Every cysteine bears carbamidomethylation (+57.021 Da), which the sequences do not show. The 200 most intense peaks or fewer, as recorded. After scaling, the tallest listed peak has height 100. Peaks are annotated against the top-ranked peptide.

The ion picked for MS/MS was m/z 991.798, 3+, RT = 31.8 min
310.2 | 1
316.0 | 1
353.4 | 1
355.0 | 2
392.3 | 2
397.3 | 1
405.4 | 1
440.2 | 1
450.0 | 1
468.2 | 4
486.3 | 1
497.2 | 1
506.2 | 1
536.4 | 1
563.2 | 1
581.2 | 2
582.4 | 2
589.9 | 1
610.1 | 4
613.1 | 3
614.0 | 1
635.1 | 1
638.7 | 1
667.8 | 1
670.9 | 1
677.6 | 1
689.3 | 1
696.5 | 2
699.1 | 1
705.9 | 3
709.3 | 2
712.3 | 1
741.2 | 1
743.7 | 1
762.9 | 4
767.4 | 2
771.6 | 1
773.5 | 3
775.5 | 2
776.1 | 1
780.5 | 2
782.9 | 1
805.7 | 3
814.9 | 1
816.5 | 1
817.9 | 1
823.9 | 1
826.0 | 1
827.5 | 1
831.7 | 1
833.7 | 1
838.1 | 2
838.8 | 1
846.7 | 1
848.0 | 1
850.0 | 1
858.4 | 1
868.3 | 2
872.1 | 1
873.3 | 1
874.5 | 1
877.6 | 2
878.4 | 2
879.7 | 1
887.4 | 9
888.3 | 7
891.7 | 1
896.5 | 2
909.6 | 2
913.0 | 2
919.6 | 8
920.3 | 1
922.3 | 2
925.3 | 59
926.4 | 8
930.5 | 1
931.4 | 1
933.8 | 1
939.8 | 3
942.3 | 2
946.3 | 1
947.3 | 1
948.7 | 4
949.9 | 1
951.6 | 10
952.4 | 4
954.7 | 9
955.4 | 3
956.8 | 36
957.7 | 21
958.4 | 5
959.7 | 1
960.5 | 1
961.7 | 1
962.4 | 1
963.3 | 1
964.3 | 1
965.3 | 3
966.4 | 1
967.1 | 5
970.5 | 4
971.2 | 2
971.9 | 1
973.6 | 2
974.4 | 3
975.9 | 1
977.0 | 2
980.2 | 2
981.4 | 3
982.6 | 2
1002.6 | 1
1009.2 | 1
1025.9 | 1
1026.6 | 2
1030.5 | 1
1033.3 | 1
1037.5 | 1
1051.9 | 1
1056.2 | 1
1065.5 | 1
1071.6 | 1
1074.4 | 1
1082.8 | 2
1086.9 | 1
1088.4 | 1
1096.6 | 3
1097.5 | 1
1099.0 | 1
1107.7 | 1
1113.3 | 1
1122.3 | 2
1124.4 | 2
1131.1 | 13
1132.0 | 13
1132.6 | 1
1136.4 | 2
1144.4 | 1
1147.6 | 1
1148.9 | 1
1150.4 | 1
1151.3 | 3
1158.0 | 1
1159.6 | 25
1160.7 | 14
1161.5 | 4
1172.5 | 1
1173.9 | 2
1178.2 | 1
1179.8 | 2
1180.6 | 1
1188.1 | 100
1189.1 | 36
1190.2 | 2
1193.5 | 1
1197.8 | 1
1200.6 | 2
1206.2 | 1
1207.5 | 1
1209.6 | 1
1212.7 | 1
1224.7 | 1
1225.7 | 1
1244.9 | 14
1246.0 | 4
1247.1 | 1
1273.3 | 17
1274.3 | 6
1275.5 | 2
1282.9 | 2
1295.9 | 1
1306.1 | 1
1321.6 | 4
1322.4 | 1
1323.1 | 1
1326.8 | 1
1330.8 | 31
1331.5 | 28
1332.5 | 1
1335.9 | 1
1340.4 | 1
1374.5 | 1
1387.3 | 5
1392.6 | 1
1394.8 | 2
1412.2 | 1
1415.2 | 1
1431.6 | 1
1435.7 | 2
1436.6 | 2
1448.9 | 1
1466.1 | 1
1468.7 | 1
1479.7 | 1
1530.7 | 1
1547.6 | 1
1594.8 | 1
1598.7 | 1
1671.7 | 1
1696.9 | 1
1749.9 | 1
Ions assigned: 392.3 (y(3)), 468.2 (b(5)-H2O), 581.2 (b(6)-H2O), 610.1 (y(5)), 705.9 (y(13)²⁺), 780.5 (y(7)), 887.4 (y(25)³⁺), 925.3 (y(26)³⁺), 939.8 (b(18)²⁺), 970.5 (b(10)), 981.4 (y(9)), 982.6 (y(9) iso1), 1096.6 (y(10)), 1097.5 (y(10) iso1), 1131.1 (y(20)²⁺), 1159.6 (y(21)²⁺), 1188.1 (y(22)²⁺), 1244.9 (y(23)²⁺), 1273.3 (y(24)²⁺), 1330.8 (y(25)²⁺), 1387.3 (y(26)²⁺)
Sequences that fit: {"LSIN[+0.9840]GIGGPCTSYELADKDNSAVAFCGR": 0.95}
Formula: C125H197N35O45S2
Cleavages seen: 14 of 27
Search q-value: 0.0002

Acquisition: The sample material stems from Eubacterium limosum. Proteolysis was carried out with trypsin. Instrument = Orbitrap Fusion. MS2 resolution: low (0.5 m/z tolerance).